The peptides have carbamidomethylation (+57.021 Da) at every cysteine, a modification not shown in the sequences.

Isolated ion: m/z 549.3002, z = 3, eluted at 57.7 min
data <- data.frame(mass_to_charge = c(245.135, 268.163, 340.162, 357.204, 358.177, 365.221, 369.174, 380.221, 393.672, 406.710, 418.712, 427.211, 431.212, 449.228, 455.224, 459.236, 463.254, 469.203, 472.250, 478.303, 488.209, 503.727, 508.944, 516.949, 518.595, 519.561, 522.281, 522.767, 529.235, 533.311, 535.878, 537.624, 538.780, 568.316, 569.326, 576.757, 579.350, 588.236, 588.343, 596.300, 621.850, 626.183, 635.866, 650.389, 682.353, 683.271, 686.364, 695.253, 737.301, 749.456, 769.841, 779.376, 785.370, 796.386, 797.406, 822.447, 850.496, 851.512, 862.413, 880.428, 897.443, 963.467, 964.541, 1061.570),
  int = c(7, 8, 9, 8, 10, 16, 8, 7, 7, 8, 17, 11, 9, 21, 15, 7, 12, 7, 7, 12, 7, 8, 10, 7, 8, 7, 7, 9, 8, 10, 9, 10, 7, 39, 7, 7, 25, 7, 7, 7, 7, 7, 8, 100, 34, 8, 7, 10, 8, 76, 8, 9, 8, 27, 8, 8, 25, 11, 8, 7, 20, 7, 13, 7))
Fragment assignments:
365.221: y3 +FAK
478.303: y4 +L
579.350: y5 +T
650.389: y6 +A
749.456: y7 +V
850.496: y8 +T
964.541: y9 +N
358.177: b3 +NKD
455.224: b4 +P
568.316: b5 +I
682.353: b6 +N
796.386: b7 +N
897.443: b8 +T
449.228: b8++
1061.570: y10-NH3
635.866: y12-H2O++
340.162: b3-H2O
779.376: b7-NH3
880.428: b8-NH3
Call: NKDPINNTVATLFAK
Probability: 99%
Elemental formula: C73H120N20O23
Monoisotopic mass: 1644.8835 Da
Error: -2.9 ppm
Share of listed intensity explained: 56%
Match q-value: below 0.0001
Residues whose order the peaks leave open: N1-D3, F13-K15

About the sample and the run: The sample analysed here came from Adineta vaga. Sample conditions: material: whole animal soluble protein extract. The proteins had been digested by trypsin. Run on timsTOF Pro.